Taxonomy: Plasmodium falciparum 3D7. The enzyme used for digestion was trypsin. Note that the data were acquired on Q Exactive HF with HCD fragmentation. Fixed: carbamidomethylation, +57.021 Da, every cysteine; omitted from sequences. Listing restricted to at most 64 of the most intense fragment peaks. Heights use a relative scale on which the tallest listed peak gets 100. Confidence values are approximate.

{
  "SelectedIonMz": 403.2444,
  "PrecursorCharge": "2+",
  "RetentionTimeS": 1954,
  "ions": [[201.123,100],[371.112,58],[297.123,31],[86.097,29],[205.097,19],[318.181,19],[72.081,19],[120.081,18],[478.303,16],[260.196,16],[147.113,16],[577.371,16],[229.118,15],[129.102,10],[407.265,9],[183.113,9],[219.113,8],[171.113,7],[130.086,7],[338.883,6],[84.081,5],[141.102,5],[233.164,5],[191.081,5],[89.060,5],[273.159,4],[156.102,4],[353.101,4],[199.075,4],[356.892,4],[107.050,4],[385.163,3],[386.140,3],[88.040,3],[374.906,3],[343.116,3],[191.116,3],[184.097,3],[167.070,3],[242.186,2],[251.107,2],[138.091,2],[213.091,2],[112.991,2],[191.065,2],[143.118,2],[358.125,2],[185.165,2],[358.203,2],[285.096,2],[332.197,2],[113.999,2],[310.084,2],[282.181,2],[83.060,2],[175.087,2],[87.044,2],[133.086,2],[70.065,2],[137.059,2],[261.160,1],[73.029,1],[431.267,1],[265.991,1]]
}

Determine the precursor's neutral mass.
M = (m/z − 1.00728) × 2 = 804.474 Da.

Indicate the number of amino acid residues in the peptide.
The peptide has 7 residues.

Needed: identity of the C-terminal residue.
It is lysine (K).

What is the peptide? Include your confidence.
DLVAFLK
Reliability: 98%
Close rivals: none

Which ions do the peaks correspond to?
147.11 [y1]; 260.20 [y2]; 407.27 [y3]; 478.30 [y4]; 577.37 [y5]; 229.12 [b2]; 129.10 [y1-H2O]; 130.09 [y1-NH3]; 242.19 [y2-H2O]; 88.04 [a1]; 201.12 [a2]; 143.12 [internal-VA-CO]; 171.11 [internal-VA]; 191.12 [internal-AF-CO]; 219.11 [internal-AF]; 233.16 [internal-FL-CO]; 261.16 [internal-FL]; 318.18 [internal-VAF]; 332.20 [internal-AFL]; 431.27 [internal-LVAF]; 72.08 [V immonium]; 84.08 [K-NH3 immonium]; 86.10 [L/I immonium]; 120.08 [F immonium]

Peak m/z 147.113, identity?
m/z 147.113 is y1: the last residue (K), charge 1+.

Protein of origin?
Nucleoplasmin-like domain-containing protein (PF3D7_0813300, C0H4U4), residues 263 to 269.